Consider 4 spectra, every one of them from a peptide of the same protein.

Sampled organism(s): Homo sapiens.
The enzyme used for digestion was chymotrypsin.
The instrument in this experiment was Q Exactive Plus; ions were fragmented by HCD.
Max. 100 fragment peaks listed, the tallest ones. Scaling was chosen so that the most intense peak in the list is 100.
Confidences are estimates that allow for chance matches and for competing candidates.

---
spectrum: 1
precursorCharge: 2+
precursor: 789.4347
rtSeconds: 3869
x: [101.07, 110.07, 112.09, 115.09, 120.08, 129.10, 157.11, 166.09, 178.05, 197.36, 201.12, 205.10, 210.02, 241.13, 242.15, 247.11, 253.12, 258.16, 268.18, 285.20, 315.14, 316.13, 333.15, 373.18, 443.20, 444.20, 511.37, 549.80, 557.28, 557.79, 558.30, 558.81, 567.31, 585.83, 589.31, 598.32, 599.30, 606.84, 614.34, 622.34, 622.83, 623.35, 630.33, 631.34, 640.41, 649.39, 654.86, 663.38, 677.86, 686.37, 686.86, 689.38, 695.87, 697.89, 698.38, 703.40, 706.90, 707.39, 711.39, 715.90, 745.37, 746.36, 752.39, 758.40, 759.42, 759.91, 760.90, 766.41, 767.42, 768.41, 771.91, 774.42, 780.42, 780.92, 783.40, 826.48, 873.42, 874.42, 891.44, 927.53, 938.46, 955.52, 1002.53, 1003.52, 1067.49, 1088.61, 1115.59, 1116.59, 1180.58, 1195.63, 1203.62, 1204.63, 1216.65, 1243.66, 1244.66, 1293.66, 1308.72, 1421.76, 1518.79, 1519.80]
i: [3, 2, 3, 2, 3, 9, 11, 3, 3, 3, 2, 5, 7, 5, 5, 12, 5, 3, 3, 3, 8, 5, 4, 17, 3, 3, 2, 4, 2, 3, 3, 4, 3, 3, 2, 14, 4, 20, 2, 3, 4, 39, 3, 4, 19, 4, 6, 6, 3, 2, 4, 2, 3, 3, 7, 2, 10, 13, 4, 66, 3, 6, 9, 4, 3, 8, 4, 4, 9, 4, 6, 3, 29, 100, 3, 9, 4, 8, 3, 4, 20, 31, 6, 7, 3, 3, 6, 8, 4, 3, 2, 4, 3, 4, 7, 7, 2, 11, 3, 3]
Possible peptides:
1) RKLLEGEETRLSF (99%)
Peak identities: 112.09 is immonium R-NH3, 120.08 is immonium F, 166.09 is y1+, 201.12 is int(LS), 253.12 is y2+, 258.16 is int(TR), 268.18 is b2-NH3+, 285.20 is b2+, 511.37 is b4+, 598.32 is b10-NH3++, 606.84 is b10++, 623.35 is y5+, 640.41 is b5+, 654.86 is b11-NH3++, 663.38 is b11++, 697.89 is b12-H2O++, 698.38 is b12-NH3++, 706.90 is b12++, 707.39 is b12++ M+1, 711.39 is y12++, 752.39 is y6+, 780.42 is precursor-H2O++, 780.92 is precursor-NH3++, 826.48 is b7+, 927.53 is a8+, 938.46 is y8+, 955.52 is b8+, 1067.49 is y9+, 1180.58 is y10+, 1195.63 is b10-NH3+, 1293.66 is y11+, 1308.72 is b11-NH3+, 1421.76 is y12+

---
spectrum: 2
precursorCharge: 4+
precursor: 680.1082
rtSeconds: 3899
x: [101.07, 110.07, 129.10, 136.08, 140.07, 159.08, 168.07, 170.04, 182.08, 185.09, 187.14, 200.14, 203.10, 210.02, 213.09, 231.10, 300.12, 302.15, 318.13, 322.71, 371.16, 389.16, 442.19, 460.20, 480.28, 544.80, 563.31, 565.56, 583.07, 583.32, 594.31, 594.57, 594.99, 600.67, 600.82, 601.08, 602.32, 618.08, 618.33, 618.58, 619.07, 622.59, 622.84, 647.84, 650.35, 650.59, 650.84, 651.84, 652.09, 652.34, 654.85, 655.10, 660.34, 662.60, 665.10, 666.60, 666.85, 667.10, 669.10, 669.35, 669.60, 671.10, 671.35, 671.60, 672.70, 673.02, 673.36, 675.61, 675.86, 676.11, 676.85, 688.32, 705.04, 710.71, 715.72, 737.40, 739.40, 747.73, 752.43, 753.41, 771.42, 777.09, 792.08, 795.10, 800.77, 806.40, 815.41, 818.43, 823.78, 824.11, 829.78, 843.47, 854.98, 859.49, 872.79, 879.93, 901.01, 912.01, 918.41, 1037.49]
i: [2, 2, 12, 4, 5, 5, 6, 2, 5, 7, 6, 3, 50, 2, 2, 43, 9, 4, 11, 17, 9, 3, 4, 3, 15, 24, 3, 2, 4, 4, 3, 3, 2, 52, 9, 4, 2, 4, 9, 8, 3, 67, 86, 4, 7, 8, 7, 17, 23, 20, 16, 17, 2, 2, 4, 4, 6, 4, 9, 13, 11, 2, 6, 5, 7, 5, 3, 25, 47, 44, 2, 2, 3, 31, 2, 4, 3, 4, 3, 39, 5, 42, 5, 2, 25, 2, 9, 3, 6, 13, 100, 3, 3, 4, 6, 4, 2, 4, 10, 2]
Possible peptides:
1) TESAAKNTDAVRAAKDEVSESRRLL (99%)
Peak identities: 159.08 is int(SA), 200.14 is int(AK), 203.10 is a2+, 213.09 is b2-H2O+, 231.10 is b2+, 300.12 is b3-H2O+, 318.13 is b3+, 322.71 is y5++, 371.16 is b4-H2O+, 389.16 is b4+, 442.19 is b5-H2O+, 460.20 is b5+, 480.28 is y8++, 544.80 is y9++, 600.67 is y16+++, 602.32 is y10++, 622.59 is y23++++, 622.84 is y23++++ M+1, 654.85 is y24++++, 655.10 is y24++++ M+1, 672.70 is y18+++, 675.61 is precursor-H2O++++, 675.86 is precursor-NH3++++, 676.11 is precursor-NH3++++ M+1, 710.71 is y19+++, 737.40 is y13++, 753.41 is y20+++, 777.09 is y21+++, 800.77 is y22+++, 806.40 is b16-H2O++, 815.41 is b16++, 829.78 is y23+++, 843.47 is y7-NH3+, 872.79 is y24+++, 879.93 is b17++, 918.41 is b9+

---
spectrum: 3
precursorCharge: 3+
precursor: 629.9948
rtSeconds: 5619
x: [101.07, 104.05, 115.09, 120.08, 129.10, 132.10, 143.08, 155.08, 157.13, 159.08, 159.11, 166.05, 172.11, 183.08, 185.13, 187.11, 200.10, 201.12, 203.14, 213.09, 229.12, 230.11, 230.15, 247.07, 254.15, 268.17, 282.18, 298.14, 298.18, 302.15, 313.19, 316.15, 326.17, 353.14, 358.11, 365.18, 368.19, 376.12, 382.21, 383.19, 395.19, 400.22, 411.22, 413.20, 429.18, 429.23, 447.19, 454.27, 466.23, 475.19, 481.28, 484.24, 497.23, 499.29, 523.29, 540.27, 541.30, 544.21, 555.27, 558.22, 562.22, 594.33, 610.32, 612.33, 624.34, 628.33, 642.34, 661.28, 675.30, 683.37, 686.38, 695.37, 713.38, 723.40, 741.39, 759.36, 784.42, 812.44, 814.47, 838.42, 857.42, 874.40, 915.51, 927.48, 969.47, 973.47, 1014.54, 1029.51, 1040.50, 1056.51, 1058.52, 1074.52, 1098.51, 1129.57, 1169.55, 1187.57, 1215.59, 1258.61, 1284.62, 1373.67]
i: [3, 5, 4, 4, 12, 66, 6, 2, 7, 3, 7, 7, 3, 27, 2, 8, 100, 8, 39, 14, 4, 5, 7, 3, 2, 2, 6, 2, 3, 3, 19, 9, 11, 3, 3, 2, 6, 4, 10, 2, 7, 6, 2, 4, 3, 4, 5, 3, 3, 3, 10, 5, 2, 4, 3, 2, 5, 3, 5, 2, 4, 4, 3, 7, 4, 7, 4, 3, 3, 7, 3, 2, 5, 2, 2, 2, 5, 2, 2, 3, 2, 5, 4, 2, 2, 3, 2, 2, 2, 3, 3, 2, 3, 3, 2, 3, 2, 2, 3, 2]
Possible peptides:
1) AQISVEMDVTKPDLSAAL (99%)
Peak identities: 101.07 is immonium Q, 104.05 is immonium M, 115.09 is int(AA-CO), 132.10 is y1+, 143.08 is int(AA), 159.08 is int(SA), 159.11 is int(SV-CO), 172.11 is a2+, 183.08 is b2-NH3+, 185.13 is y2-H2O+, 187.11 is int(SV), 200.10 is b2+, 201.12 is int(IS), 203.14 is y2+, 213.09 is int(PD), 229.12 is int(VE), 230.11 is int(SAA), 230.15 is int(TK), 247.07 is int(MD), 298.14 is int(SVE-H2O), 313.19 is b3+, 316.15 is int(SVE), 326.17 is int(PDL), 358.11 is int(EMD-H2O), 376.12 is int(EMD), 382.21 is b4-H2O+, 383.19 is b4-NH3+, 400.22 is b4+, 413.20 is int(PDLS), 429.23 is int(ISVE), 447.19 is int(SVEM), 454.27 is int(KPDL), 475.19 is int(VEMD), 481.28 is b5-H2O+, 484.24 is int(PDLSA), 499.29 is b5+, 610.32 is b6-H2O+, 628.33 is b6+, 759.36 is b7+, 814.47 is y8+, 874.40 is b8+, 915.51 is y9+, 973.47 is b9+, 1056.51 is b10-H2O+, 1074.52 is b10+

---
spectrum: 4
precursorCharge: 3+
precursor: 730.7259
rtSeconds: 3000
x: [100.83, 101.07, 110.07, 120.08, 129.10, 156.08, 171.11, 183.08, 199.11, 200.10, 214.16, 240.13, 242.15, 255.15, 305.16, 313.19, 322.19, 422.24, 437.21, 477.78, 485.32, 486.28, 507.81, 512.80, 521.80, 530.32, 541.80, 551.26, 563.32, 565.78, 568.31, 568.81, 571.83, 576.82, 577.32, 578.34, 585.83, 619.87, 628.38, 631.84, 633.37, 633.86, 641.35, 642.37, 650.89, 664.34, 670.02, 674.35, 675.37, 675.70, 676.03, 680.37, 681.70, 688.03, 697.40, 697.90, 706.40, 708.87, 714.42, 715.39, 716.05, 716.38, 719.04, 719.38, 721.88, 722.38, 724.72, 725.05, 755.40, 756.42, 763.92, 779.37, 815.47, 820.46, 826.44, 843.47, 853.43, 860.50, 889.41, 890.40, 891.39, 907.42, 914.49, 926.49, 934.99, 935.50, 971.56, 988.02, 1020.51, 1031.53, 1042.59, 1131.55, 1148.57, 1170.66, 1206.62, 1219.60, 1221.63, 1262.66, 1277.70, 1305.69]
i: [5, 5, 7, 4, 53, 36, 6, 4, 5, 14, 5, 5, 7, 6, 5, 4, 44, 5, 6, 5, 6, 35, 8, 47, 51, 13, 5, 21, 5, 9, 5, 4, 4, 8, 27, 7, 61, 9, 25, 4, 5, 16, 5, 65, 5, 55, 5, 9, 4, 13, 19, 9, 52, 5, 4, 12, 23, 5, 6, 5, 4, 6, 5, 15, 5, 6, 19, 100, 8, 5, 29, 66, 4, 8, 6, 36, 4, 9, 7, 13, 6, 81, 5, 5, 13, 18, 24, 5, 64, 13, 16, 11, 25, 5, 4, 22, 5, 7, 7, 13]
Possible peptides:
1) KSIRTQEKAQLQDLNDRF (99%)
Peak identities: 101.07 is immonium Q, 120.08 is immonium F, 199.11 is b2-NH3+, 200.10 is int(AQ), 214.16 is int(QL-CO), 242.15 is int(QL), 305.16 is y2-NH3+, 313.19 is int(AQL), 322.19 is y2+, 422.24 is b7++, 437.21 is y3+, 485.32 is b4+, 486.28 is b8++, 512.80 is b9-H2O++, 521.80 is b9++, 551.26 is y4+, 565.78 is y9-H2O++, 576.82 is b10-H2O++, 577.32 is b10-NH3++, 585.83 is b10++, 633.37 is b11-H2O++, 633.86 is b11-NH3++, 642.37 is b11++, 664.34 is y5+, 674.35 is y11++, 688.03 is y17+++, 697.40 is b6-NH3+, 697.90 is b12-NH3++, 706.40 is b12++, 714.42 is b6+, 724.72 is precursor-H2O+++, 725.05 is precursor-NH3+++, 755.40 is b13-NH3++, 763.92 is b13++, 779.37 is y6+, 815.47 is a7+, 820.46 is b14++, 826.44 is b7-NH3+, 843.47 is b7+, 853.43 is y14++, 889.41 is y7-H2O+, 890.40 is y7-NH3+, 907.42 is y7+, 926.49 is b16-NH3++, 934.99 is b16++, 935.50 is b16++ M+1, 971.56 is b8+, 988.02 is y16++, 1020.51 is y8+, 1031.53 is y17++, 1042.59 is b9+, 1131.55 is y9-NH3+, 1148.57 is y9+, 1170.66 is b10+, 1219.60 is y10+

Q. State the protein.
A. Neurofilament light polypeptide (NEFL, P07196).

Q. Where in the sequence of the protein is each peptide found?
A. KSIRTQEKAQLQDLNDRF (84-101), AQISVEMDVTKPDLSAAL (241-258), TESAAKNTDAVRAAKDEVSESRRLL (288-312), RKLLEGEETRLSF (390-402).

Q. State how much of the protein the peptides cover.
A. Coverage = 74/543 residues = 14%.